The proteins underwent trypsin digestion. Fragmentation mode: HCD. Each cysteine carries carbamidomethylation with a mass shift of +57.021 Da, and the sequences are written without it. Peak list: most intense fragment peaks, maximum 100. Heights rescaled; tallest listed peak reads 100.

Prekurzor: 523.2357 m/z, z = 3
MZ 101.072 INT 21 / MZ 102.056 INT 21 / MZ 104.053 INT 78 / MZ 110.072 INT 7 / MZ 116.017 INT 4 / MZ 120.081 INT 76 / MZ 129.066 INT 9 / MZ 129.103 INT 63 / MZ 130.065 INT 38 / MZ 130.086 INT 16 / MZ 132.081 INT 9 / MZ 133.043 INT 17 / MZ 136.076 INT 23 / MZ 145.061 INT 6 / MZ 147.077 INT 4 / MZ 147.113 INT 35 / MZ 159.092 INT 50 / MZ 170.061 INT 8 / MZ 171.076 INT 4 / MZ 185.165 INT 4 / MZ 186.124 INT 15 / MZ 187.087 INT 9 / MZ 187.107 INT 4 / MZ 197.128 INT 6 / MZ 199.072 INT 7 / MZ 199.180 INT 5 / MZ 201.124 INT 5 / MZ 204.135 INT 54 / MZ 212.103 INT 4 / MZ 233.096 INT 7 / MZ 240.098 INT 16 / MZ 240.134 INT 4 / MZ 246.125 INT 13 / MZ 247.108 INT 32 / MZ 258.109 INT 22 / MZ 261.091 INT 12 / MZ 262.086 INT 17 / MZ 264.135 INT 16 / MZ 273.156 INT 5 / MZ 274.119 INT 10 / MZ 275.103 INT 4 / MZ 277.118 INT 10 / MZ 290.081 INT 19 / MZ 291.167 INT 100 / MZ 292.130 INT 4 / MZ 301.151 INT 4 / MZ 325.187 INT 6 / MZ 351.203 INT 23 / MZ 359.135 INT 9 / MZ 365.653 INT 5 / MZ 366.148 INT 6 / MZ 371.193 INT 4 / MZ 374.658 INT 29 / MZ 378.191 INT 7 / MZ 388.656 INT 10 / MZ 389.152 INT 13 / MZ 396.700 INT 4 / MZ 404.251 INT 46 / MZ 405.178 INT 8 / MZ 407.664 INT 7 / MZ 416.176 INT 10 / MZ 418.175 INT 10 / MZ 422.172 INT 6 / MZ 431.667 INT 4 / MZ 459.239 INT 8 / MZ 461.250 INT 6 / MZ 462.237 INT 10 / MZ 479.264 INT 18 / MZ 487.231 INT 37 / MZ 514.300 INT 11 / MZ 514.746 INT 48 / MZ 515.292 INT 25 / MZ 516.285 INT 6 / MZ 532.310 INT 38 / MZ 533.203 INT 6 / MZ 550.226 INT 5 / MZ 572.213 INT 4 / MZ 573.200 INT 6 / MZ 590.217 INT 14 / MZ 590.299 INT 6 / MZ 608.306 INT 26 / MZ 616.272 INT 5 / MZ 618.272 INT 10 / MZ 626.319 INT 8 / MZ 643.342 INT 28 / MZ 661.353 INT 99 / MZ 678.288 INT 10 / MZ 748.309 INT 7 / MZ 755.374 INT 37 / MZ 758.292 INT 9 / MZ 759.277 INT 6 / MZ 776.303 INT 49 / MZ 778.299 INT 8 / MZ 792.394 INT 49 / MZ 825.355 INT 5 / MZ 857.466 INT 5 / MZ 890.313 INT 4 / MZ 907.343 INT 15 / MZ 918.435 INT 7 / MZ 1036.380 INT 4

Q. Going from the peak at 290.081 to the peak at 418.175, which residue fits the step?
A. Here the gap is 128.094, a match for lysine (K) with its residue mass of 128.095.

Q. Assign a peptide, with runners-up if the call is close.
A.
  CEKN[Deamidated]GWMEQISGK: firm, 99%

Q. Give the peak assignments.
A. 147.113 = y1, 204.135 = y2, 291.167 = y3, 404.251 = y4, 532.310 = y5, 661.353 = y6, 792.394 = y7, 396.700 = y7^2, 290.081 = b2, 418.175 = b3, 533.203 = b4, 776.303 = b6, 388.656 = b6^2, 907.343 = b7, 1036.380 = b8, 129.103 = y1-H2O, 130.086 = y1-NH3, 186.124 = y2-H2O, 187.107 = y2-NH3, 273.156 = y3-H2O, 514.300 = y5-H2O, 643.342 = y6-H2O, 572.213 = b5-H2O, 573.200 = b5-NH3, 758.292 = b6-H2O, 759.277 = b6-NH3, 890.313 = b7-NH3, 133.043 = a1, 262.086 = a2, 748.309 = a6, 145.061 = internal SG, 201.124 = internal IS, 233.096 = internal ME-CO, 240.098 = internal EQ-H2O, 258.109 = internal EQ, 261.091 = internal ME, 301.151 = internal KN[Deamidated]G, 359.135 = internal N[Deamidated]GW, 371.193 = internal EQI, 389.152 = internal MEQ, 487.231 = internal KN[Deamidated]GW, 101.072 = immonium Q, 102.056 = immonium E, 104.053 = immonium M, 159.092 = immonium W
Another precursor seems to contribute: QYFEQFGK (2+, m/z 523.75): 292.130 = b2, 351.203 = y3, 479.264 = y4, 608.306 = y5, 755.374 = y6, 918.435 = y7